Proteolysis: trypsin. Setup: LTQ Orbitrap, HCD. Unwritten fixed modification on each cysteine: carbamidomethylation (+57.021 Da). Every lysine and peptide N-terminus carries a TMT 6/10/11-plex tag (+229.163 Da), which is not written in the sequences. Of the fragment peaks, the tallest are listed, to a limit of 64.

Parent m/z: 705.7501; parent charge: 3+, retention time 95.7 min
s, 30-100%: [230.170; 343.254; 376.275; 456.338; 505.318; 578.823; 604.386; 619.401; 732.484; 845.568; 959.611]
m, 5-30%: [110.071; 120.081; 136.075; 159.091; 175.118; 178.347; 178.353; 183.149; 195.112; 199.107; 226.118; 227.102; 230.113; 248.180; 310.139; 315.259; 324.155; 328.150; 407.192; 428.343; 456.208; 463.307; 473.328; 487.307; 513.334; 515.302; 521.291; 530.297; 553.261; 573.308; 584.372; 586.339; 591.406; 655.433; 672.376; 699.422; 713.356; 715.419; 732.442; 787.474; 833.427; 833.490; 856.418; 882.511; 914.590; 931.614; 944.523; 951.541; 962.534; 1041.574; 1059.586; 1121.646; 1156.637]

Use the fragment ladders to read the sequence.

For precursor m/z 705.7501 and charge 3+: neutral mass 2114.228 Da.

From the C-terminus, the y series, with water plus one proton (19.018) as its origin:
y1 376.275: +357.257 = K(+229.16)
y2 505.318: +129.043 = E
y3 604.386: +99.068 = V
y4 732.442: +128.056 = Q
y5 833.490: +101.048 = T
y6 962.534: +129.044 = E
y7 1059.586: +97.052 = P
y8 1156.637: +97.051 = P
MH+ exceeds the last y ion by 958.60, corresponding to a stretch of undetermined residues

The b ladder begins at 1.007 (a proton) and is read from the N-terminus:
b1 343.254: +342.247 = L/I with the terminal +229.16
b2 456.338: +113.084 = L/I
b3 619.401: +163.063 = Y
b4 732.484: +113.083 = L/I
b5 845.568: +113.084 = L/I
b6 959.611: +114.043 = N

Calculated mass 2114.239 Da; matched peptide LLYILNPPETQVEK. The masses do not tell L from I, so that choice is not read from the ladders.

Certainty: 99%
Peak identities: y1 (376.275), y2 (505.318), y3 (604.386), y4 (732.442), y5 (833.490), y6 (962.534), y7 (1059.586), y7^2 (530.297), y8 (1156.637), y8^2 (578.823), b1 (343.254), b2 (456.338), b3 (619.401), b4 (732.484), b5 (845.568), b6 (959.611), y2-18 (487.307), y4-17 (715.419), y6-18 (944.523), y7-18 (1041.574), y7-18^2 (521.291), a1 (315.259), a2 (428.343), a3 (591.406), a6 (931.614), int(PP) (195.112), int(PE-28) (199.107), int(PE) (227.102), int(TQ) (230.113), int(PET-18) (310.139), int(PPE) (324.155), int(PET) (328.150), int(PETQ) (456.208), int(PPETQ) (553.261), imm(Y) (136.075), intact tag (230.170)